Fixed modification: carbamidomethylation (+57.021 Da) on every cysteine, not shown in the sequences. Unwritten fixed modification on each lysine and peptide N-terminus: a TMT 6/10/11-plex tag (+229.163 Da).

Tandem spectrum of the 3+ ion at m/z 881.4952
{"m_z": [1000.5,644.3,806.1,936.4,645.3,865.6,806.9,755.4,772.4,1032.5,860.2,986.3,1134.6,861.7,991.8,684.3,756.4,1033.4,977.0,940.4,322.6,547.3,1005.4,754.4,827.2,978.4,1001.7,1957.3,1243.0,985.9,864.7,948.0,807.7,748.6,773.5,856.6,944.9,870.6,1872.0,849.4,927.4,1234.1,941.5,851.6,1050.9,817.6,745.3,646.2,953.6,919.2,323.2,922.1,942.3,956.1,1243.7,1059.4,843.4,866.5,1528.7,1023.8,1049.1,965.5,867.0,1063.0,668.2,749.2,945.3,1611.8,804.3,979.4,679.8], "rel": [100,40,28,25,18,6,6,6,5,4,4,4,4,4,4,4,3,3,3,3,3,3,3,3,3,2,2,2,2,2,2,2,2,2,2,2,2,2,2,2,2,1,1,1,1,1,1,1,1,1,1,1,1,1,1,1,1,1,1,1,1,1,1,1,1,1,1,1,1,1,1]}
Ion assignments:
547.3 y3
644.3 y4
322.6 y4^2
772.4 y5
1032.5 y7
940.4 b7
684.3 b11^2
806.1 b13^2
936.4 b15^2
1000.5 b16^2
755.4 y5-NH3
645.3 y4 M+1
756.4 y5-NH3 M+1
773.5 y5 M+1
941.5 b7 M+1
1033.4 y7 M+1
Rank 1: RVTPVGTPVTEEDFLQPGNK
Reliability: probable
Mods: only the fixed ones | Chemical formula: C112[13C]8H194N28[15N]2O36 | Calculated mass: 2641.4481 Da | Protein's organism: Escherichia coli | Observed mass: 2641.464 Da

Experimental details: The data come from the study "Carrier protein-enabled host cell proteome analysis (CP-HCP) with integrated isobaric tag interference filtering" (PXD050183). The analysed material came from Escherichia coli. Conditions of this sample: strain: DH5-alpha; material: cell lysate digest; medium: LB broth. Protein cleavage by trypsin. The instrument was Orbitrap Fusion, and the fragmentation method was CID. MS2 resolution: low (0.5 m/z tolerance).